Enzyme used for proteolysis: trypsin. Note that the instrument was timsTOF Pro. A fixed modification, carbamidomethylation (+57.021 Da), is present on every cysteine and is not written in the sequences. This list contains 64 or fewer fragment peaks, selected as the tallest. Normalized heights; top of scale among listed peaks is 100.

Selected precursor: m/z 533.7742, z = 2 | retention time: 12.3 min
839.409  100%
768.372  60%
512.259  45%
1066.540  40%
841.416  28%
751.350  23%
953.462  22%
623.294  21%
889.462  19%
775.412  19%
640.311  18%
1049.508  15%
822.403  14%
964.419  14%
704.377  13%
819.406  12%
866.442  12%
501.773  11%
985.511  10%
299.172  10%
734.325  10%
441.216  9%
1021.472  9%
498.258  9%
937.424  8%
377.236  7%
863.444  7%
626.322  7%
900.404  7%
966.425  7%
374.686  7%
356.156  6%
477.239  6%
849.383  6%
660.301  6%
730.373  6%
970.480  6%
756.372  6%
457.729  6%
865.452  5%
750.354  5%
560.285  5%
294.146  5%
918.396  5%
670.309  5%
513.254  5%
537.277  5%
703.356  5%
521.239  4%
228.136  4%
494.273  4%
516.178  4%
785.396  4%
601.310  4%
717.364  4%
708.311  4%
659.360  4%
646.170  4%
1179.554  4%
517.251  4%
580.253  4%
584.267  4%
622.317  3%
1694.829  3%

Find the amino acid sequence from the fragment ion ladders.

The precursor's neutral mass is 1065.534 Da, given m/z 533.7742 and charge 2+.

y-ion ladder, read starting at the C-terminus, from H2O plus a proton (19.018):
y2 294.146: +275.128 = maybe F + Q, or K + M(+15.99); order not shown
y3 441.216: +147.070 = F
y4 512.259: +71.043 = A
y5 640.311: +128.052 = Q
y6 768.372: +128.061 = Q
y7 839.409: +71.037 = A
y8 953.462: +114.053 = N
Last y ion to whole peptide (MH+): 113.08 = L/I

Reading from the N-terminal end, the b series starts at a proton (1.007):
b2 228.136: +227.129 = maybe A + R, or L/I + N, or Q + V; order not shown
b3 299.172: +71.036 = A
b 626.322: +327.150 = residues left unassigned
How far from the last b ion to MH+ minus water? 422.21 = residues left unassigned

These steps get as far as LNAQQAF<gap 275.128>, leaving the gaps open. L = Leu or Ile.

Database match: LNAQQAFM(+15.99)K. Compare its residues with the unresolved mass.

275.128 = M(+15.99)K (calculated 275.130)
Its calculated mass is 1065.528 Da, and the precursor gives 1065.534.

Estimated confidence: confident
Peak assignments:
| m/z | ion |
|---|---|
| 294.15 | y2 |
| 441.22 | y3 |
| 512.26 | y4 |
| 640.31 | y5 |
| 768.37 | y6 |
| 839.41 | y7 |
| 953.46 | y8 |
| 228.14 | b2 |
| 299.17 | b3 |
| 626.32 | b6 |
| 623.29 | y5-17 |
| 704.38 | y6-64 |
| 751.35 | y6-17 |
| 775.41 | y7-64 |
| 537.28 | b5-18 |
| 756.37 | b7-17 |
| 501.77 | p-64^2 |
| 1066.54 | p |